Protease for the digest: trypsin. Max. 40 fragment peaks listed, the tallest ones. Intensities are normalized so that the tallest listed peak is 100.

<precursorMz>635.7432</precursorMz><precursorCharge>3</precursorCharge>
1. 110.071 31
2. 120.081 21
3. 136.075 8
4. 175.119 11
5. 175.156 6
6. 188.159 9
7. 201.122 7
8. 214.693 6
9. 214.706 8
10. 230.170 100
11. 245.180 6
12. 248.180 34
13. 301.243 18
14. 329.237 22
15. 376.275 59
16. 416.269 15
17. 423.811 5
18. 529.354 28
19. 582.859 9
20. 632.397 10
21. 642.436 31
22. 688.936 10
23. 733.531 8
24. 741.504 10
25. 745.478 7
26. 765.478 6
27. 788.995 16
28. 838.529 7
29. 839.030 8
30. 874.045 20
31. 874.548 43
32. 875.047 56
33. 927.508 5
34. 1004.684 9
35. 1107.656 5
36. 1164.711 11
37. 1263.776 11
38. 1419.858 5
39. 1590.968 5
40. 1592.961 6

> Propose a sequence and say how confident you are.
[+229.1629]-VSLIVC[+57.0215]SALK[+229.1629]K[+229.1629], secure, 99%

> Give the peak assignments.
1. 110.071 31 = n/a
2. 120.081 21 = n/a
3. 136.075 8 = n/a
4. 175.119 11 = n/a
5. 175.156 6 = n/a
6. 188.159 9 = n/a
7. 201.122 7 = int SL
8. 214.693 6 = n/a
9. 214.706 8 = n/a
10. 230.170 100 = tag ion
11. 245.180 6 = n/a
12. 248.180 34 = n/a
13. 301.243 18 = a_1
14. 329.237 22 = b_1
15. 376.275 59 = y_1
16. 416.269 15 = b_2
17. 423.811 5 = y_3²⁺
18. 529.354 28 = b_3
19. 582.859 9 = y_6²⁺
20. 632.397 10 = y_7²⁺
21. 642.436 31 = b_4
22. 688.936 10 = y_8²⁺
23. 733.531 8 = y_2
24. 741.504 10 = b_5
25. 745.478 7 = y_9²⁺
26. 765.478 6 = b_10²⁺
27. 788.995 16 = y_10²⁺
28. 838.529 7 = n/a
29. 839.030 8 = n/a
30. 874.045 20 = n/a
31. 874.548 43 = n/a
32. 875.047 56 = n/a
33. 927.508 5 = n/a
34. 1004.684 9 = y_5
35. 1107.656 5 = n/a
36. 1164.711 11 = y_6
37. 1263.776 11 = y_7
38. 1419.858 5 = n/a
39. 1590.968 5 = n/a
40. 1592.961 6 = n/a

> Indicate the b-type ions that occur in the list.
b1, b2, b3, b4, b5 and b10.

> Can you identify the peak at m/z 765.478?
The peak at m/z 765.478 is the ion b_10²⁺, which here means the first 10 residues (VSLIVCSALK), charge 2+.